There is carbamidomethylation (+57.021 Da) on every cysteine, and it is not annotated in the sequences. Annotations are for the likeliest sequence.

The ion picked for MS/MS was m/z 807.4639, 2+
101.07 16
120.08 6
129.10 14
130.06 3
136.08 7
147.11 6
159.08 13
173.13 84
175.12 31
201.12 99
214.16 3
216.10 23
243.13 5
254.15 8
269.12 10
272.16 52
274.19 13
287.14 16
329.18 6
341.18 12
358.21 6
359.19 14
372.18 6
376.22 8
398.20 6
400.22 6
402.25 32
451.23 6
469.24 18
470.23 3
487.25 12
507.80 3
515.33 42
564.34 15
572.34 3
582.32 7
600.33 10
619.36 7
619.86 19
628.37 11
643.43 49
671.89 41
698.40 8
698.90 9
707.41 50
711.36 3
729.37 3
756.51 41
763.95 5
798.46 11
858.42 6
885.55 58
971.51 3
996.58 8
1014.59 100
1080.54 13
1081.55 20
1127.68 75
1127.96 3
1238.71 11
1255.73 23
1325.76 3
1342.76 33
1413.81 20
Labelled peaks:
1014.59,y8
201.12,b2
173.13,a2
1127.68,y9
885.55,y7
272.16,b3
707.41,y12²⁺
643.43,y5
515.33,y4
671.89,y11²⁺
756.51,y6
1342.76,y11
402.25,y3
175.12,y1
216.10,internal-SQ
1255.73,y10
1413.81,y12
619.86,y10-NH3²⁺
469.24,b5-H2O
101.07,immonium Q
287.14,internal-ASQ
564.34,y9²⁺
359.19,b4
274.19,y2
159.08,internal-AS
341.18,b4-H2O
487.25,b5
798.46,precursor-H2O²⁺
1238.71,y10-NH3
628.37,y10²⁺
600.33,b6
269.12,internal-ASQ-H2O
698.90,y12-NH3²⁺
996.58,y8-H2O
698.40,y12-H2O²⁺
254.15,b3-H2O
619.36,y10-H2O²⁺
582.32,b6-H2O
858.42,b8
329.18,internal-SQL
400.22,internal-LASQ
372.18,internal-LEE
763.95,y13²⁺
243.13,internal-LE
507.80,y8²⁺
711.36,b7-H2O
572.34,a6
470.23,b5-NH3
729.37,b7
971.51,b9
Hits:
#1 SLASQLEEIKLQVR - 0.99
Molecular formula: C70H124N20O23
Share of listed intensity explained: 92%
Backbone bonds with an ion: 13 of 13
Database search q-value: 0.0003
Protein: Leucine zipper protein 1 (Luzp1, Q8R4U7)
Location: 336-349
Observed mass: 1612.913 Da
Residues the ladder does not order: none

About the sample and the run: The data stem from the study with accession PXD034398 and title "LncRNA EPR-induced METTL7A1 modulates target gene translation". Sample organism: Mus musculus. The study examines how the lncRNA EPR induces Mettl7a1 in mouse mammary gland cells and what METTL7A1 does in the cytoplasm. Mass spectrometry identified proteins co-purifying with FLAG-tagged METTL7A1 in NMuMG cells compared with mock cells, pointing to translation initiation factors and RNA-binding proteins. Anti-FLAG immunoaffinity purification from lysates of NMuMG cells stably expressing FLAG-METTL7A1 or empty vector; proteins analysed by LC-MS/MS on a Q Exactive. Peptides were generated by digestion with trypsin. Mass spectrometer: Q Exactive.